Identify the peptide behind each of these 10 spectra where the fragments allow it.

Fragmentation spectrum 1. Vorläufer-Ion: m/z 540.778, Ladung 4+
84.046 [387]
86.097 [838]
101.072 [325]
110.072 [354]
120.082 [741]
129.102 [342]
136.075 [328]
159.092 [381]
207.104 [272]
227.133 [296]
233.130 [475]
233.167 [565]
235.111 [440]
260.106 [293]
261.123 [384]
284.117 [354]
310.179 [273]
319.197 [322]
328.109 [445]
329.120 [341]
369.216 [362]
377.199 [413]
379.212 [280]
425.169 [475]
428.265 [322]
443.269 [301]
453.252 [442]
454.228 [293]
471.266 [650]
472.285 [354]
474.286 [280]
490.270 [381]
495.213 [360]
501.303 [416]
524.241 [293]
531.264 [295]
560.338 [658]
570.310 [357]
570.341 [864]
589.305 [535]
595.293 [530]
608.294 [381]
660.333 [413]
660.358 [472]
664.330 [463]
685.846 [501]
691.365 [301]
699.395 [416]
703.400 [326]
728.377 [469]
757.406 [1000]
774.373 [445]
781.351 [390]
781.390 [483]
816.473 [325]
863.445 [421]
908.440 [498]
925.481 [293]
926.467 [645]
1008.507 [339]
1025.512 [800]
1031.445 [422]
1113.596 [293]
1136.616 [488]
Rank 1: RNVTVQPDDPISFMQLTAK
How sure: strong
Backbone bonds with an ion: 6 of 18; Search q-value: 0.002
Interpreted peaks: immonium L/I 86.097; immonium Q 101.072; immonium F 120.082; y1-H2O 129.102; b4-H2O++ 227.133; y3 319.197; int. PDDP 425.169; a4 443.269; b4-H2O 453.252; b4 471.266; y5 560.338; b5 570.341; y8-NH3 908.440; y8 925.481; b9 1025.512

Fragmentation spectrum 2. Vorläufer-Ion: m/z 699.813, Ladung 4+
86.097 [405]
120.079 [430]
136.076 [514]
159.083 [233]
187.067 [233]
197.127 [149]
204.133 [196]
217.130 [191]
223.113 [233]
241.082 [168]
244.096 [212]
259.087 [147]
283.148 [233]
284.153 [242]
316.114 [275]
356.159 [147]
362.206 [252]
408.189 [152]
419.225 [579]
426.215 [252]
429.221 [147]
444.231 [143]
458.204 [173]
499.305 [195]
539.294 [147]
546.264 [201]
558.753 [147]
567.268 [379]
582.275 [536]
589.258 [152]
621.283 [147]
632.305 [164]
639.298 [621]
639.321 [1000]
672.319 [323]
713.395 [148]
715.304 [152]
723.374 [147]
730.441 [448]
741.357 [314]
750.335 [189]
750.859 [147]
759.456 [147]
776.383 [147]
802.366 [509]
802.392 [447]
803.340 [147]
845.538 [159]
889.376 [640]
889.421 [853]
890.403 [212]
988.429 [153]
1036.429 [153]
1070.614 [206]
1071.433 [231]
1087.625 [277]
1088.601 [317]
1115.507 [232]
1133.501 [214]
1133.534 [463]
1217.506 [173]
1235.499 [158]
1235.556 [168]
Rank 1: IGWSLDSC[+57.0215]STQLGEEPFSYGYGGTGK
How sure: strong
Backbone bonds with an ion: 9 of 25; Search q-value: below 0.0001
Interpreted peaks: immonium L/I 86.097; immonium F 120.079; immonium Y 136.076; y2 204.133; int. GEE 316.114; y4 362.206; y5 419.225; b4-H2O 426.215; b4 444.231; b5-H2O 539.294; y11-NH3++ 558.753; y11++ 567.268; y7 639.321; b7-H2O 741.357; y8 802.366; y9 889.421; b9-H2O 988.429; y11-H2O 1115.507; y11 1133.534; b11-H2O 1217.506; b11 1235.556

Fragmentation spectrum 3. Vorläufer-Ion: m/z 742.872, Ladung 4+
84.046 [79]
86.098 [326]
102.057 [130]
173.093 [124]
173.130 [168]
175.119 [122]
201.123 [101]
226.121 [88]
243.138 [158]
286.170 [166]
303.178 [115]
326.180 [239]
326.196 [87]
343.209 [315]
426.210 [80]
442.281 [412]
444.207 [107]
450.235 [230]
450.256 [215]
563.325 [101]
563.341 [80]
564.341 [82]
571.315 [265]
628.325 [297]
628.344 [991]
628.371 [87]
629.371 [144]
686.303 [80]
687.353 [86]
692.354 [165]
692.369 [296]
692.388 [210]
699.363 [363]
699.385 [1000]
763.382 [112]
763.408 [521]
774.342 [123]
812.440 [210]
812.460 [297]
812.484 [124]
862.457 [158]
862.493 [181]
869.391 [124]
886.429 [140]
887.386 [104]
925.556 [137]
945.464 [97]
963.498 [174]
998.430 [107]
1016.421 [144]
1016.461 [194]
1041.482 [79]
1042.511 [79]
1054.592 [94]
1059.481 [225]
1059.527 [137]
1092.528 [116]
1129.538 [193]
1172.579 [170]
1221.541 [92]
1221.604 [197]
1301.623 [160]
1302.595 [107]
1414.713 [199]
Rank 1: SLSSSPQAQPPRPAELSDEEVAELFQR
How sure: strong
Backbone bonds with an ion: 7 of 26; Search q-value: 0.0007
Interpreted peaks: immonium L/I 86.098; a2 173.130; y1 175.119; b2 201.123; y2 303.178; b5-H2O 444.207; y4 563.325; y5 692.369; y6 763.408; b9-NH3 869.391; b9 886.429

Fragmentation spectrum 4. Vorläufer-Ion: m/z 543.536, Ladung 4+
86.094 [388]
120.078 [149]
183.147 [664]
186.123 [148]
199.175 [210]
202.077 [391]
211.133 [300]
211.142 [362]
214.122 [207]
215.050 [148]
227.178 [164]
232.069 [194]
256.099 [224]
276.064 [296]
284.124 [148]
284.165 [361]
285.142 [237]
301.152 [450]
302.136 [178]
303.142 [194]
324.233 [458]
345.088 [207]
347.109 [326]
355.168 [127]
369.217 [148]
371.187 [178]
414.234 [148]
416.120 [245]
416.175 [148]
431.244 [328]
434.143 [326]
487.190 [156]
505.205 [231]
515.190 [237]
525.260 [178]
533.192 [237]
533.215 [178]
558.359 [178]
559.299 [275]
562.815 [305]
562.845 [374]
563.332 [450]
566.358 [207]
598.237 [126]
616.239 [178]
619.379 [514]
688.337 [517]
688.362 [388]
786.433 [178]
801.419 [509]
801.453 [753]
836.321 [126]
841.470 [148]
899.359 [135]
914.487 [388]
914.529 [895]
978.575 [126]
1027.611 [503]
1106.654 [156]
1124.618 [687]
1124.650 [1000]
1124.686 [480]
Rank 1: AC[+57.0215]DSVTSNVLPLLLEQFHK
How sure: strong
Backbone bonds with an ion: 11 of 18; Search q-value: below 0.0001
Interpreted peaks: immonium L/I 86.094; immonium F 120.078; int. DSV-H2O 284.124; int. SNV 301.152; int. DSV 302.136; int. LPL 324.233; b3 347.109; b4-H2O 416.120; y3 431.244; b4 434.143; b5-H2O 515.190; b5 533.215; y4 559.299; int. PLLLE 566.358; b6-H2O 616.239; y10++ 619.379; y5 688.337; y6 801.419; y7 914.529; y8 1027.611; y9-H2O 1106.654; y9 1124.650

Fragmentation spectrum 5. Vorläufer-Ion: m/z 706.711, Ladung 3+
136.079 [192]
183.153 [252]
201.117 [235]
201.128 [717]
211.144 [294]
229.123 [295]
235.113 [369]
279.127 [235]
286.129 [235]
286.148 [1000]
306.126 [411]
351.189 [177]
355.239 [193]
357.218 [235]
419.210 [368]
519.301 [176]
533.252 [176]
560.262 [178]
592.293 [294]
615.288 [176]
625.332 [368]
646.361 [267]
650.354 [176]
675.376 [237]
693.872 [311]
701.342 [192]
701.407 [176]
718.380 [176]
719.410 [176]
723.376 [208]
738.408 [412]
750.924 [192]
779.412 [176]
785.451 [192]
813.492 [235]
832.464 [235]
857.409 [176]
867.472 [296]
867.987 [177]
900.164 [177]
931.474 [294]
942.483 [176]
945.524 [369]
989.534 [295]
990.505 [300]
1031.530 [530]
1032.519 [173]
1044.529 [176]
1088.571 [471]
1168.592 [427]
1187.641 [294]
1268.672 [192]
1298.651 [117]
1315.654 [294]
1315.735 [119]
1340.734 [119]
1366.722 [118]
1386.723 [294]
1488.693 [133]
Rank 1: DLGVAYIAQVVNHLYSEVK
How sure: strong
Backbone bonds with an ion: 6 of 18; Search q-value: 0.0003
Interpreted peaks: y3-H2O 357.218; y12++ 693.872; y6 738.408; y15++ 867.472; b9 931.474; y17++ 945.524; y9 1088.571; y10 1187.641; y11-NH3 1298.651; y12 1386.723

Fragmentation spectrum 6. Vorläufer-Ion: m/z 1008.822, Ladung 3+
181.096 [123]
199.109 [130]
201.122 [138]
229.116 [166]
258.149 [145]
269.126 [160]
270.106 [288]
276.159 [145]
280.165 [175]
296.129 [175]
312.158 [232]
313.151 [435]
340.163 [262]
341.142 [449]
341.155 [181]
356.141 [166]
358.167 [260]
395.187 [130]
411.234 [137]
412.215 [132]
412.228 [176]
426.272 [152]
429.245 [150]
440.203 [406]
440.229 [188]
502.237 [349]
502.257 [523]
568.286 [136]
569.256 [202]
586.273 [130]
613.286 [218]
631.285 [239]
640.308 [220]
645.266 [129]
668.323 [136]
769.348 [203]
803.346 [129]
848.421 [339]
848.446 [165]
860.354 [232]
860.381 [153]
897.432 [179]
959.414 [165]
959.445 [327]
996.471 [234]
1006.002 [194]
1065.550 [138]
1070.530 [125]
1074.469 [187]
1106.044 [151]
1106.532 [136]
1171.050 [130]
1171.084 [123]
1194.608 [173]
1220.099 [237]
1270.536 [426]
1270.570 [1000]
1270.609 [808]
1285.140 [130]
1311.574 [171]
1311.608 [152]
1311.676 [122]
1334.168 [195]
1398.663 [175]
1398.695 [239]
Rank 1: QGTAVEVEAESLDPTVKPVDVGGDEPEEK
How sure: very strong
Backbone bonds with an ion: 15 of 28; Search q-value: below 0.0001
Interpreted peaks: int. PT-H2O 181.096; int. PT 199.109; int. SL 201.122; y2-H2O 258.149; b3-H2O 269.126; b3-NH3 270.106; y2 276.159; int. PVD 312.158; b4-H2O 340.163; b4-NH3 341.142; b4 358.167; int. PTVK 426.272; y4 502.257; b6-H2O 568.286; b6-NH3 569.256; b6 586.273; y5-H2O 613.286; y5 631.285; b7-NH3 668.323; y7 803.346; y16++ 848.421; y8 860.354; y17-NH3++ 897.432; y9 959.445; b10-H2O 996.471; y19++ 1006.002; y20++ 1070.530; y10 1074.469; y21++ 1106.044; y23++ 1220.099; y12 1270.570; b13-H2O 1311.608; y25++ 1334.168; y13 1398.663

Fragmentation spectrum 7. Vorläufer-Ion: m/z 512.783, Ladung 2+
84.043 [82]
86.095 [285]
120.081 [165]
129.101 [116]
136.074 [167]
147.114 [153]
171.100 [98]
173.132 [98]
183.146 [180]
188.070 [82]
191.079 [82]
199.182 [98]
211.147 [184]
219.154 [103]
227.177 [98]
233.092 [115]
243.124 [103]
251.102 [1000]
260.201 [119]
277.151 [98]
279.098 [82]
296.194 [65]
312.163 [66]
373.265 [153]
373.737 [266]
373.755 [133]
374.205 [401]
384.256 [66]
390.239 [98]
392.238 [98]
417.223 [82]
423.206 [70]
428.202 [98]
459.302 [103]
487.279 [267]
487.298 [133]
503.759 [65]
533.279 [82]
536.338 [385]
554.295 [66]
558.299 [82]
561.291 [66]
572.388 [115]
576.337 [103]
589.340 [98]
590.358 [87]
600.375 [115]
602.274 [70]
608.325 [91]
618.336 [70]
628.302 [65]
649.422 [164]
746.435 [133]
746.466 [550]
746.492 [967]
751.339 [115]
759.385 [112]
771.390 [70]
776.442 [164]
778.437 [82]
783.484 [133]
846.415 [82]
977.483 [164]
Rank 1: DYPIYLLK
How sure: strong
Backbone bonds with an ion: 5 of 7; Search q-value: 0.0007
Interpreted peaks: immonium L/I 86.095; immonium Y 136.074; y1 147.114; a2 251.102; y2 260.201; b2 279.098; y6++ 373.737; int. YPI 374.205; int. IYL 390.239; y4 536.338; int. PIYLL 600.375; y5 649.422; y6 746.492

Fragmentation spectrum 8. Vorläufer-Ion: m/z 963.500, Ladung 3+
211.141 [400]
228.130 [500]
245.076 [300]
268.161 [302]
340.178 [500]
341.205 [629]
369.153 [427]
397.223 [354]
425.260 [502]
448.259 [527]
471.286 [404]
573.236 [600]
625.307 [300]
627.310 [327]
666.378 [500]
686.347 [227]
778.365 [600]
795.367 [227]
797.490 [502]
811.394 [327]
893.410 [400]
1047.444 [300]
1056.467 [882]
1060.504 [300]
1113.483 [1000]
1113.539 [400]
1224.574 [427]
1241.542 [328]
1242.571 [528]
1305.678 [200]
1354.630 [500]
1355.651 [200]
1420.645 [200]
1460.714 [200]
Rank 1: ETLNLLLPEIMPGLIQGYDNSESSVR
How sure: strong
Backbone bonds with an ion: 9 of 25; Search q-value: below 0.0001
Interpreted peaks: y4 448.259; int. PEIMPG 625.307; b6-H2O 666.378; y7 778.365; b7 797.490; y15++ 811.394; y8 893.410; y9 1056.467; y10 1113.483; y11 1241.542; y12 1354.630

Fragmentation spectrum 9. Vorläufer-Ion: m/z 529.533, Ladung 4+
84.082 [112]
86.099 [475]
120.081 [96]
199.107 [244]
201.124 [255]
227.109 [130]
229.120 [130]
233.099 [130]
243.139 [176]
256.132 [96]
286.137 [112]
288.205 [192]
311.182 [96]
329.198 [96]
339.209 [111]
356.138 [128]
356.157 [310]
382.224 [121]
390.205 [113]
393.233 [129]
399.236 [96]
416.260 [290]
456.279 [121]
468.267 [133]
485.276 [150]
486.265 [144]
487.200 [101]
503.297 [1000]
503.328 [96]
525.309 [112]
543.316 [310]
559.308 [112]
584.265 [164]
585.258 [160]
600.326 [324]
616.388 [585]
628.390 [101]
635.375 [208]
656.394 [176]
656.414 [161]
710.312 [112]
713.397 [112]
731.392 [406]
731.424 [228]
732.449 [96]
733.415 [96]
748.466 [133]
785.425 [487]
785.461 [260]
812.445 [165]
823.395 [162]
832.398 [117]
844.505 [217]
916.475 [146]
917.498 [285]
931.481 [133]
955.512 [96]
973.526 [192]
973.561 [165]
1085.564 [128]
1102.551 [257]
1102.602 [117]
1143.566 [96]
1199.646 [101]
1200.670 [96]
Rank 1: KLDVSIEMPEELDISQLR
How sure: very strong
Backbone bonds with an ion: 12 of 17; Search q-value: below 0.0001
Interpreted peaks: immonium L/I 86.099; int. SI 201.124; int. LD 229.120; y2 288.205; b3-H2O 339.209; y3-NH3 399.236; y3 416.260; b4 456.279; y4-H2O 485.276; y4-NH3 486.265; int. EELD 487.200; y4 503.297; b5-H2O 525.309; b5 543.316; y10++ 600.326; y5 616.388; b6 656.394; y6-H2O 713.397; y6 731.392; b7 785.425; y7 844.505; b8 916.475; y8-H2O 955.512; y8 973.526; y9-NH3 1085.564; y10 1199.646

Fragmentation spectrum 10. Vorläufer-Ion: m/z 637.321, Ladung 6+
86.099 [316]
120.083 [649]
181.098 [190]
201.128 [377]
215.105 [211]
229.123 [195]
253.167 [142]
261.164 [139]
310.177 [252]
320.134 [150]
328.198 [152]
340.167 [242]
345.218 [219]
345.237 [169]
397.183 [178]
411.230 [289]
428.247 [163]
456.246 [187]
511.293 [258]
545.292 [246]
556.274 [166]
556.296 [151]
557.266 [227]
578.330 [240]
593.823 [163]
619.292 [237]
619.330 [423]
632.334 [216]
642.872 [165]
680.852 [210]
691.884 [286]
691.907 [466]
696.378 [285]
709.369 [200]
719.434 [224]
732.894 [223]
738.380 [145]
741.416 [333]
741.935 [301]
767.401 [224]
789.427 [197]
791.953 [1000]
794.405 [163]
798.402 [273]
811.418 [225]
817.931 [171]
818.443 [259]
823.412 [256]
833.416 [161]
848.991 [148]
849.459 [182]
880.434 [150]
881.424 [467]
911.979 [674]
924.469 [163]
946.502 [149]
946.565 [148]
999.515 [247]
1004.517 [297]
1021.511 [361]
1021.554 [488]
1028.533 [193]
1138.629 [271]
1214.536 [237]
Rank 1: GDFFPPERPQQLPHGLGGIGMGLGPGGQPIDANHLNK
How sure: weak
Interpreted peaks: immonium L/I 86.099; immonium F 120.083; y4 511.293; y12++ 632.334; y13++ 680.852; y6 696.378; y14++ 709.369; y16++ 794.405; y7 811.418; y9-NH3 1004.517; y9 1021.554

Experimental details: The specimen is from Homo sapiens. For digestion, trypsin was used. Tandem mass spectra were obtained on TripleTOF 5600.